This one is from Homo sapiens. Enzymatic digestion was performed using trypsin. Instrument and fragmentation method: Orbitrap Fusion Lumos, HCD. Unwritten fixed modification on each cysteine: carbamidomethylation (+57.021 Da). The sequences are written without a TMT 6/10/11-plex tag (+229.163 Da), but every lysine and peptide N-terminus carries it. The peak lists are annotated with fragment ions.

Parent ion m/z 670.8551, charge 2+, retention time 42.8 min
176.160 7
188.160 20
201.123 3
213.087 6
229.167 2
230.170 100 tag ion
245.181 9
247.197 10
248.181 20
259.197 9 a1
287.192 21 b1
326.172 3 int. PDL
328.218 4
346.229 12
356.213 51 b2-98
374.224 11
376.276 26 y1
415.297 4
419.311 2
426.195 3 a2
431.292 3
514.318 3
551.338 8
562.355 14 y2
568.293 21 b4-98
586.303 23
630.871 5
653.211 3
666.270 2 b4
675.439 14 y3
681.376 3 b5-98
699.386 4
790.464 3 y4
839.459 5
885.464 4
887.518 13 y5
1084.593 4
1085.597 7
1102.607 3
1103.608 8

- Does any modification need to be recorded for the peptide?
  Yes. Present: phosphorylation on S2.

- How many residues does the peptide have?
  Number of residues: 7.

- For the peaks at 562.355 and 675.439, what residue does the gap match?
  The gap is 113.084, which matches leucine or isoleucine (L/I), residue mass 113.084.

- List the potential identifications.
  GS[Phospho]PDLWK
Probability correct: 99%

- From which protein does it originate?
  Chromosome alignment-maintaining phosphoprotein 1 (CHAMP1, Q96JM3), residues 444 to 450; the same sequence is also encoded elsewhere (other genes: 1).

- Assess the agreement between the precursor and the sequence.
  The m/z calculates to 670.8544, so the error is +1.0 ppm.

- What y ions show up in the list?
  y1, y2, y3, y4 and y5.

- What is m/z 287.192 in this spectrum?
  mz=287.192; ion=b1; description=the first residue (G), charge 1+